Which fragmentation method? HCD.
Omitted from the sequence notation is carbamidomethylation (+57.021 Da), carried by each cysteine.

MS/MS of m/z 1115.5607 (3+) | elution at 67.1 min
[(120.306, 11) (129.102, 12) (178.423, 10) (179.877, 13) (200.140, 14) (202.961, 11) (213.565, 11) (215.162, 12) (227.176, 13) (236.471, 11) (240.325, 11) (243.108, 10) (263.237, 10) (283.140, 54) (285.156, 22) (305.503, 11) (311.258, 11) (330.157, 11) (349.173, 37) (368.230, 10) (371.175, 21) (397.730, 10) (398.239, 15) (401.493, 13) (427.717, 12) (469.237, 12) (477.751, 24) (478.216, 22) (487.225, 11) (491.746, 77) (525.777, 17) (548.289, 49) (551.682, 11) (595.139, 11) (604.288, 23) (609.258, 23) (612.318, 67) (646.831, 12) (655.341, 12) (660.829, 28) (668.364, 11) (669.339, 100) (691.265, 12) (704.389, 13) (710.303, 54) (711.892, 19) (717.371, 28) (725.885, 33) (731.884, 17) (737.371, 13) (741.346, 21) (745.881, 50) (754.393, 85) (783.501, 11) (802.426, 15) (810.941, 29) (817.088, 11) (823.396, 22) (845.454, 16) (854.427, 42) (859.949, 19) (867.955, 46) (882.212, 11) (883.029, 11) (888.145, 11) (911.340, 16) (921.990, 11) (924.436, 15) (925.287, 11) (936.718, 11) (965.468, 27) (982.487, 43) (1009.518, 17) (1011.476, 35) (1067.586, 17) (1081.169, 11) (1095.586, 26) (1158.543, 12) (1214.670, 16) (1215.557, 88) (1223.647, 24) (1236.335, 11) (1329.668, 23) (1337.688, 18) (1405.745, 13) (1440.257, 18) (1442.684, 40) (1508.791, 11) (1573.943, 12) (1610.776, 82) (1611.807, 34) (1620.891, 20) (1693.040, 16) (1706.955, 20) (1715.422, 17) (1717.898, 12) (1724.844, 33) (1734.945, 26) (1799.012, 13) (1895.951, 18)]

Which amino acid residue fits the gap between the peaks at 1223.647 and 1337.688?
The residue matching the gap of 114.041 is asparagine (N), residue mass 114.043.

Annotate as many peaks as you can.
349.17 = y3, 478.22 = y4, 609.26 = y5, 710.30 = y6, 823.40 = y7, 924.44 = y8, 1011.48 = y9, 1158.54 = y10, 1215.56 = y11, 1442.68 = y13, 1610.78 = y15, 1724.84 = y16, 604.29 = b4, 741.35 = b5, 371.18 = b5^2, 854.43 = b6, 427.72 = b6^2, 982.49 = b7, 491.75 = b7^2, 1095.59 = b8, 548.29 = b8^2, 1223.65 = b9, 612.32 = b9^2, 1337.69 = b10, 669.34 = b10^2, 725.89 = b11^2, 754.39 = b12^2, 810.94 = b13^2, 867.96 = b14^2, 129.10 = y1-H2O, 330.16 = b2-NH3, 965.47 = b7-NH3, 660.83 = b10-NH3^2, 717.37 = b11-NH3^2, 745.88 = b12-NH3^2, 802.43 = b13-NH3^2, 1717.90 = b14-NH3, 243.11 = QN internal, 283.14 = NPA internal, 285.16 = NLG internal, 398.24 = NLGI internal

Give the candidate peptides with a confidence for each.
{"[+43.0058]-RFQEHLQLQNLGINPANIGFSTLTMESDK": "99%"}

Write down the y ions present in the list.
y3, y4, y5, y6, y7, y8, y9, y10, y11, y13, y15 and y16.

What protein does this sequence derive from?
Clathrin heavy chain 1 (CLTC, Q00610), residues 8 to 36.

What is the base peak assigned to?
The ion at m/z 669.339 is b10^2, corresponding to the first 10 residues (RFQEHLQLQN), charge 2+.